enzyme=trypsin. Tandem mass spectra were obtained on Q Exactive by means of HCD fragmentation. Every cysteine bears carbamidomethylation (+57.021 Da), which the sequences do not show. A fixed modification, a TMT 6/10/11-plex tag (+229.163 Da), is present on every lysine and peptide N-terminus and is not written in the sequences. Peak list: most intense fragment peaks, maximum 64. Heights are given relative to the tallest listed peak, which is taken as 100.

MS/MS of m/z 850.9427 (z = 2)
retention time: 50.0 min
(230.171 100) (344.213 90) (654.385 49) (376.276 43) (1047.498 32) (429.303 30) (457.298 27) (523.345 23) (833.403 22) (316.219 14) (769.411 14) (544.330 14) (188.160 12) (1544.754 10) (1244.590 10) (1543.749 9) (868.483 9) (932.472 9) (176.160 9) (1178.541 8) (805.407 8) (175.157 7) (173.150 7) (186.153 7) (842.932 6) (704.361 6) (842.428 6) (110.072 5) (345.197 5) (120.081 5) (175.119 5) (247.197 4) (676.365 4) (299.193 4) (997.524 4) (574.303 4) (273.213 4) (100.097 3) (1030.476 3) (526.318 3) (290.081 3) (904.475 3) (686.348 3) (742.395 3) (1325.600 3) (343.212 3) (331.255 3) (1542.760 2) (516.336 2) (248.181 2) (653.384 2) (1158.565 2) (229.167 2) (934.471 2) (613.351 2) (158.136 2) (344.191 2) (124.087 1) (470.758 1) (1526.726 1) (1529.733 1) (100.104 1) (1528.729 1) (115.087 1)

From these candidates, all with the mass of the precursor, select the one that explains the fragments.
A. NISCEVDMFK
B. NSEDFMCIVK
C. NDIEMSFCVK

A, that is, NISCEVDMFK. The number of matched b and y ions is 16 for A, 3 for B and 3 for C.

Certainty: 0.99
Fragment matches:
y1	376.28
y2	523.35
y3	654.39
y4	769.41
y5	868.48
y6	997.52
y8	1244.59
b1	344.21
b2	457.30
b3	544.33
b4	704.36
b5	833.40
b6	932.47
b7	1047.50
b8	1178.54
b9	1325.60
b3-H2O	526.32
b4-H2O	686.35
b7-NH3	1030.48
a1	316.22
a2	429.30
a3	516.34
a4	676.37
a5	805.41
a6	904.48
precursor-NH3++	842.43
int. CE	290.08
immonium F	120.08
whole tag	230.17
precursor-NH3++ isotope	842.93